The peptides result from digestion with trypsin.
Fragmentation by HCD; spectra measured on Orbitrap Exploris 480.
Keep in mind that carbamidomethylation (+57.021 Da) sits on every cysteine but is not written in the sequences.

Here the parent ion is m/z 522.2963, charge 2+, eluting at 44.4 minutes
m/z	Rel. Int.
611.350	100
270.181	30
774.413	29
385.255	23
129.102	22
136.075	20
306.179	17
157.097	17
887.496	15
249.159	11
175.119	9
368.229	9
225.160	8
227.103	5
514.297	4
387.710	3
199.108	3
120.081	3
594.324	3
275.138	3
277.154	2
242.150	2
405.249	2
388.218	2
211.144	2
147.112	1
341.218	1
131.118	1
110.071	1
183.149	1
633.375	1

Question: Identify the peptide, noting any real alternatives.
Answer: GVLYPEPIR (prob. 0.99)

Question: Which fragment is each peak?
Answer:
611.35: y5
270.18: b3
774.41: y6
385.26: y3
129.10: a2
136.08: imm(Y)
306.18: y5^2+
157.10: b2
887.50: y7
249.16: int LY-CO
175.12: y1
368.23: y3-NH3
227.10: int PE
514.30: y4
387.71: y6^2+
199.11: int PE-CO
594.32: y5-NH3
277.15: int LY
211.14: int PI
183.15: int PI-CO

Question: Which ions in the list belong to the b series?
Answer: b2 and b3.